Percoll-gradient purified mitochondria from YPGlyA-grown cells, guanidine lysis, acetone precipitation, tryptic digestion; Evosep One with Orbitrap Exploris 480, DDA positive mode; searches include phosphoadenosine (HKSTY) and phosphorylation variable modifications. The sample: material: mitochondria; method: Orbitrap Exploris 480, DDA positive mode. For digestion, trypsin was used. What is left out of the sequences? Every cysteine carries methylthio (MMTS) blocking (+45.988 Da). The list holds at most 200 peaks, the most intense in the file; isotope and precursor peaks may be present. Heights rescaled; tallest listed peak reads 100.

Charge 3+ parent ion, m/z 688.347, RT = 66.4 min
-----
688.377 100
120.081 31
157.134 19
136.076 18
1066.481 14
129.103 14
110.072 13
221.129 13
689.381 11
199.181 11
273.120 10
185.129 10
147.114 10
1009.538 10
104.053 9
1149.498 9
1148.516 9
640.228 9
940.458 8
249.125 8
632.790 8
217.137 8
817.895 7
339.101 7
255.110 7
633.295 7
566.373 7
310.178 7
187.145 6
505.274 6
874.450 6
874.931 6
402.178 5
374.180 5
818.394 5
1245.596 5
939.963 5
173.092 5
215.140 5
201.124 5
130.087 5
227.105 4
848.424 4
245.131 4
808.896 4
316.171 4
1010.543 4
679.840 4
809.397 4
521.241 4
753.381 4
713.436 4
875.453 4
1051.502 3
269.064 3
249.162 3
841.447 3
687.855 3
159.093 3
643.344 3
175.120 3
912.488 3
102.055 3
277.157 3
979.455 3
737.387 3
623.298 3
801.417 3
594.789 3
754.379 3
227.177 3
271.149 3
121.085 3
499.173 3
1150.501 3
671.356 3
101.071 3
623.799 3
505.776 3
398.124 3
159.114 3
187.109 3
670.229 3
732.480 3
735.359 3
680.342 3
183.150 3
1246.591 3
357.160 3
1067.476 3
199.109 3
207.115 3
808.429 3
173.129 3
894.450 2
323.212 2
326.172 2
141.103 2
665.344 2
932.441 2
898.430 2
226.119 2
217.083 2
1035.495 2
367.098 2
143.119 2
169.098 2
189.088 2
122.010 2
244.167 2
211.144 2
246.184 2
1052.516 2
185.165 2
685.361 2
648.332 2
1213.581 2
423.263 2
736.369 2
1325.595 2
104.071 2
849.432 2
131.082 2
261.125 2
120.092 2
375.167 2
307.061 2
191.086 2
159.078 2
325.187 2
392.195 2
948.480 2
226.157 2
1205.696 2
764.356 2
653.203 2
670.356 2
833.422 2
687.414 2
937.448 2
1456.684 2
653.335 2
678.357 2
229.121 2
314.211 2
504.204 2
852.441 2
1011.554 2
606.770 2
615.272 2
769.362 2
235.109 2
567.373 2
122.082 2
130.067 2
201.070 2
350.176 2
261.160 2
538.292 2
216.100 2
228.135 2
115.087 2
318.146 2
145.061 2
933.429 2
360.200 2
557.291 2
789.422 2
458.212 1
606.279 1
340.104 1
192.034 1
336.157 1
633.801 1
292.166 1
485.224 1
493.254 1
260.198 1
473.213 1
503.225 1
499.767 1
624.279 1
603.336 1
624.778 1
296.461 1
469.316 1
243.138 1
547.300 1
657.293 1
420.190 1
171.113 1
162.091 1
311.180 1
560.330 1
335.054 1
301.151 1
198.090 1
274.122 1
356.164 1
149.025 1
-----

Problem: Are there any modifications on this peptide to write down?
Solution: No, there is none to report.

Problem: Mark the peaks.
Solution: y1 +K = 147.11 | y2 +Y = 310.18 | y3 +I = 423.26 | y4 +D = 538.29 | y6 +AQ = 737.39 | y7 +A = 808.43 | y9 +NE = 1051.50 | y10++ +H = 594.79 | y11 +G = 1245.60 | y11++ = 623.30 | y12++ +L = 679.84 | y13++ +F = 753.38 | y14++ +E = 817.90 | y15++ +L = 874.45 | y16++ +M = 939.96 | b2 +AL = 185.13 | b3 +M = 316.17 | y1-H2O = 129.10 | y1-NH3 = 130.09 | y2-H2O = 292.17 | y5-H2O = 648.33 | y14-H2O++ = 808.90 | a2 = 157.13 | imm(Q) = 101.07 | imm(E) = 102.06 | imm(M) = 104.05 | imm(H) = 110.07 | imm(F) = 120.08 | imm(Y) = 136.08 | imm(F) isotope = 121.09 | y2 isotope = 311.18 | y11++ isotope = 623.80 | y12++ isotope = 680.34 | y14-H2O++ isotope = 809.40 | y14++ isotope = 818.39 | y16++ isotope = 940.46 | y11 isotope = 1246.59

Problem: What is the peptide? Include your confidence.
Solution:
1) ALMLEFLGHNEAAQDIYK (0.99)

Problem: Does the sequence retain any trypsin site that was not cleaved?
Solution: Zero.

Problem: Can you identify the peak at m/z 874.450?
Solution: The signal at m/z 874.450 corresponds to y15++, namely the last 15 residues (LEFLGHNEAAQDIYK), charge 2+.

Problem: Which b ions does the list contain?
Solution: b2 and b3.